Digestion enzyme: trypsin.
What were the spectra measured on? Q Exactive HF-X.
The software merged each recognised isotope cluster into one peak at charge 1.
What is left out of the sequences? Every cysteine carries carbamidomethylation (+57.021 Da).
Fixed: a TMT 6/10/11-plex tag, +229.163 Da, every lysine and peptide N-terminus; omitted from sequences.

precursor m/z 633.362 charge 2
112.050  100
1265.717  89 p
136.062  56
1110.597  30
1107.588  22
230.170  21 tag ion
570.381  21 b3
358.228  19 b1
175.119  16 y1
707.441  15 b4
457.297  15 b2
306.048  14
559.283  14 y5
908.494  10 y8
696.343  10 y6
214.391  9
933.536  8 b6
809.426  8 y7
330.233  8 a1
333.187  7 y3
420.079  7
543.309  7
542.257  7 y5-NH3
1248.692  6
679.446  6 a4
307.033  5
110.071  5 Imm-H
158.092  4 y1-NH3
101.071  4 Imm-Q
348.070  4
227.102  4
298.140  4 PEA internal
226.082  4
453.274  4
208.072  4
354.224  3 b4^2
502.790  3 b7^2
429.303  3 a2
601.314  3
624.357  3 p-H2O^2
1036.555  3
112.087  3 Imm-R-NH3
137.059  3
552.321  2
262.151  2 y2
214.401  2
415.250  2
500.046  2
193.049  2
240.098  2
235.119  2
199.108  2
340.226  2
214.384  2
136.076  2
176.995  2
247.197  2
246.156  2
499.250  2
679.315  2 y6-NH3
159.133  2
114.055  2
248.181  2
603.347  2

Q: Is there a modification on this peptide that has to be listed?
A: None to report.

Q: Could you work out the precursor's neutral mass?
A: (m/z − 1.00728) × 2 = 1264.709 Da.

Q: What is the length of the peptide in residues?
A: It contains 9 residues.

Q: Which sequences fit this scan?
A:
  QVLHPEASR (confident)

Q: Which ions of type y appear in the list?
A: y1, y2, y3, y5, y6, y7 and y8.

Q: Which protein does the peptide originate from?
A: Epithelial splicing regulatory protein 2 (ESRP2, Q9H6T0), residues 138 to 146.

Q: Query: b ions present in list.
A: b1, b2, b3, b4, b6 and b7.

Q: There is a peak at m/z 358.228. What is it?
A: Ion: b1. m/z: 358.228. Corresponds to the first residue (Q), charge 1+.